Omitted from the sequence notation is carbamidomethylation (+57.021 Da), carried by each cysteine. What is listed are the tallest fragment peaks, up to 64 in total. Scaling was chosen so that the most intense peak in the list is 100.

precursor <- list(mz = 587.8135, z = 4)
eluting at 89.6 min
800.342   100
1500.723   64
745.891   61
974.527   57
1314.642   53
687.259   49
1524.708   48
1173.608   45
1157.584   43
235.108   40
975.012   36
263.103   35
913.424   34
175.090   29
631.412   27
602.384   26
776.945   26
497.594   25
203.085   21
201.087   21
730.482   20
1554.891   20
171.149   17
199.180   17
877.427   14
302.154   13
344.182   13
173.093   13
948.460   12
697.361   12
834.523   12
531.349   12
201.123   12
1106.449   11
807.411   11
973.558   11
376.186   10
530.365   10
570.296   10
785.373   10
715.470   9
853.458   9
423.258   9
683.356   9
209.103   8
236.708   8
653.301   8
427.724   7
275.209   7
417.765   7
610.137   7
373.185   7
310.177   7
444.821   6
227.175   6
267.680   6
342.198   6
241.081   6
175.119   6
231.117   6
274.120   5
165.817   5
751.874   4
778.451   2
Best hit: AMVVDQFRDQEGEIVTGVVKK
How sure: fairly confident
Chemical formula: C102H170N28O33S; Calculated monoisotopic mass: 2347.2206 Da; Precursor mass error: +1.8 ppm; Intensity explained: 10%; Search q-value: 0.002; Precursor neutral mass: 2347.225 Da; Stretches of unproven order: A1-M2, V4-I14, G17-V19
Interpreted peaks: y2 275.21 | y5 530.37 | y6 631.41 | y7 730.48 | b2 203.09 | b3 302.15 | a2 175.09
Looks chimeric with: AEEEIAALISK [z=2] - b2 201.09 | y5 531.35 | y6 602.38 | y7 715.47 | y9 973.56

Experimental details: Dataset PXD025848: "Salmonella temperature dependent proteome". Sample source (organism): Salmonella enterica subsp. enterica serovar Typhimurium str. 14028S. Sample details: strain: 14028s (NCTC 12023); genotype: wild type; material: whole cell lysate; treatment: growth temperature 20 °C; medium: LB medium. Protease used: trypsin. Recorded on Q Exactive.